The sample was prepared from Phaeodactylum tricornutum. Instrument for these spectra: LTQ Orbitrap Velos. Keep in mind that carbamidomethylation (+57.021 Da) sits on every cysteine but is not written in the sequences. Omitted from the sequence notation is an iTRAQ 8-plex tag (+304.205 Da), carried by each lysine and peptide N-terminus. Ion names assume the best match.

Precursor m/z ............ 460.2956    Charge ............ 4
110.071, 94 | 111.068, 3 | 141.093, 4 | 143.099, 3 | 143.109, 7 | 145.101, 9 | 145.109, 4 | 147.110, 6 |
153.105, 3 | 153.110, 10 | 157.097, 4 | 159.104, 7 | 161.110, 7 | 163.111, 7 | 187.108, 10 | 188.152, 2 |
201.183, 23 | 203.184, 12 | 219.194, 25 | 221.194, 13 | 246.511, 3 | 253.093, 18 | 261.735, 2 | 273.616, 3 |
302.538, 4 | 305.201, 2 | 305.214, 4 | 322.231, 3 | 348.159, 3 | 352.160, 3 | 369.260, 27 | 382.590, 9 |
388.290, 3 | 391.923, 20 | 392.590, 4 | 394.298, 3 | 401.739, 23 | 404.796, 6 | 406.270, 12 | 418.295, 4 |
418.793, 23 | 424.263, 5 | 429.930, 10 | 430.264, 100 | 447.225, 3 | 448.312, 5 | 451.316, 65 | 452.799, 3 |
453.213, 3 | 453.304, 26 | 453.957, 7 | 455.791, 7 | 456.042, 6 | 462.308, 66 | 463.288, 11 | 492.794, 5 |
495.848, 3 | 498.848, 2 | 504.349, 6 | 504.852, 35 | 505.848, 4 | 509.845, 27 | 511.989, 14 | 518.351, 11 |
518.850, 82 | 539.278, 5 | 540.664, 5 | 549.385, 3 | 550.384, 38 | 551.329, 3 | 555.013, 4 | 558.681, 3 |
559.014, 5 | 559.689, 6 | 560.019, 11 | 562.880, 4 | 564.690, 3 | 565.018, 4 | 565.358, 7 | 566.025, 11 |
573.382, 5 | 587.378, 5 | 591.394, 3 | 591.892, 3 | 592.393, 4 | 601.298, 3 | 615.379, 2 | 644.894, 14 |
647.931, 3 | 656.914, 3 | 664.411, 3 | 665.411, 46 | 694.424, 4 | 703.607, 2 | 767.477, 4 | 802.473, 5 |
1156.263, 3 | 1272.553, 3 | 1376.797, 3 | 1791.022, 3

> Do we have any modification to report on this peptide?
No.

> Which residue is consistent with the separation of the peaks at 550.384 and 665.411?
The spacing of 115.027 matches aspartate (D), whose residue mass is 115.027.

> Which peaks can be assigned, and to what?
451.32 y1
550.38 y2
665.41 y3
802.47 y4
401.74 y4²⁺
551.33 y7²⁺
369.26 b1²⁺
418.79 b2²⁺
462.31 b3²⁺
518.85 b4²⁺
587.38 b5²⁺
391.92 b5³⁺
644.89 b6²⁺
430.26 b6³⁺
694.42 b7²⁺
463.29 b7³⁺
492.79 y6-H2O²⁺
453.30 b3-H2O²⁺
509.85 b4-H2O²⁺
455.79 prec-H2O⁴⁺
456.04 prec-NH3⁴⁺
187.11 int(VS)
253.09 int(HD)
352.16 int(HDV)
453.21 int(SLHD)
110.07 Imm-H
305.21 tag ion

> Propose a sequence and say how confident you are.
1. KVSLHDVK (very high)

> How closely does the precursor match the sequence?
-1.1 ppm, based on a calculated m/z of 460.2961.

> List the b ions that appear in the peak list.
b1, b2, b3, b4, b5, b6 and b7.